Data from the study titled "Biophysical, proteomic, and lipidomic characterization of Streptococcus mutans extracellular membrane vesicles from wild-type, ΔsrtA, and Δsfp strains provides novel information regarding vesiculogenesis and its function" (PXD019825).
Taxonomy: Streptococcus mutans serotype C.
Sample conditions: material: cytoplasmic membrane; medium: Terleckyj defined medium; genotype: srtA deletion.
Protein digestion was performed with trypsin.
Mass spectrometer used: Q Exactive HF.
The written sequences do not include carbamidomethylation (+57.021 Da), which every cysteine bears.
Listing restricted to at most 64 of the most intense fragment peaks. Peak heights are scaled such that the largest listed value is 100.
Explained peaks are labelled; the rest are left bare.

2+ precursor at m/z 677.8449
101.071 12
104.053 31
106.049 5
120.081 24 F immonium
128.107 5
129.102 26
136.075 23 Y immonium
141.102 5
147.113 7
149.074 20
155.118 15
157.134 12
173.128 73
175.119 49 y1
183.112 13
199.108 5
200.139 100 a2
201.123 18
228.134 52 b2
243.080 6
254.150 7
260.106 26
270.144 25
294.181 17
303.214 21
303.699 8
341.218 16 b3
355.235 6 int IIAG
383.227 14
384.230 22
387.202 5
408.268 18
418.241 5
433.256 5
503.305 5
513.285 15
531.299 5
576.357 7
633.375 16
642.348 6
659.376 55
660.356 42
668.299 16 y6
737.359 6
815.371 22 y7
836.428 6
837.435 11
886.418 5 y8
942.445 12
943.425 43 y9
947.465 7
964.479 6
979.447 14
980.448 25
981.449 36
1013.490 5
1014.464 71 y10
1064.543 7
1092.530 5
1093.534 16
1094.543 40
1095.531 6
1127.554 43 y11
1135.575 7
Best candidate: NIIAGAFGYSGQ[+0.9840]R (prob. 0.95)
Modifications: deamidation on Q12 | Formula: C60H91N17O19 | Calculated mass: 1353.6677 Da | Mass error: +5.6 ppm | Intensity explained: 37% | Bonds covered: 7 of 12 | Protein: NADP-dependent glyceraldehyde-3-phosphate dehydrogenase (gapN, Q59931) | Observed mass: 1353.675 Da | Residues whose order the peaks leave open: N1-I2, G8-Q12